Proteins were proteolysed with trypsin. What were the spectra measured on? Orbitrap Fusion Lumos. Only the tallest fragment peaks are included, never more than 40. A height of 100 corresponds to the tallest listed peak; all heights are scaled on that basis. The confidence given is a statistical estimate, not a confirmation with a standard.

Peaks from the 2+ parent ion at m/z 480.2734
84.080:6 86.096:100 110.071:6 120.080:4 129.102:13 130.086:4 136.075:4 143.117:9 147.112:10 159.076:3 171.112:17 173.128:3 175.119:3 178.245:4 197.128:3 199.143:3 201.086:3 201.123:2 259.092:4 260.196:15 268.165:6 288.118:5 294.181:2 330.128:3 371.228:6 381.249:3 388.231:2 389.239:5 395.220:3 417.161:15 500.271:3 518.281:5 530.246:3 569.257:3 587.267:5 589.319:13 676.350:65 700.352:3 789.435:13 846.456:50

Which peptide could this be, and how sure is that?
LGISAEEIK
Probability correct: 99%

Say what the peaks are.
147.11 [y_1 +K], 260.20 [y_2 +I], 389.24 [y_3 +E], 518.28 [y_4 +E], 589.32 [y_5 +A], 676.35 [y_6 +S], 789.44 [y_7 +I], 395.22 [y_7++], 846.46 [y_8 +G], 171.11 [b_2 +LG], 371.23 [b_4 +IS], 700.35 [b_7 +AEE], 129.10 [y_1-H2O], 130.09 [y_1-NH3], 500.27 [y_4-H2O], 143.12 [a_2], 159.08 [int SA], 173.13 [int IS-CO], 201.09 [int AE], 201.12 [int IS], 259.09 [int EE], 288.12 [int SAE], 330.13 [int AEE], 417.16 [int SAEE], 84.08 [imm K-NH3], 86.10 [imm L/I]

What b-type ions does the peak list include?
b2, b4 and b7.

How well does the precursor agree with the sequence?
The computed m/z is 480.2740; the error is therefore -1.3 ppm.

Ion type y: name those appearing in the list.
y1, y2, y3, y4, y5, y6, y7 and y8.

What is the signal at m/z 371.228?
Identity of m/z 371.228: b_4 - the first 4 residues (LGIS), charge 1+.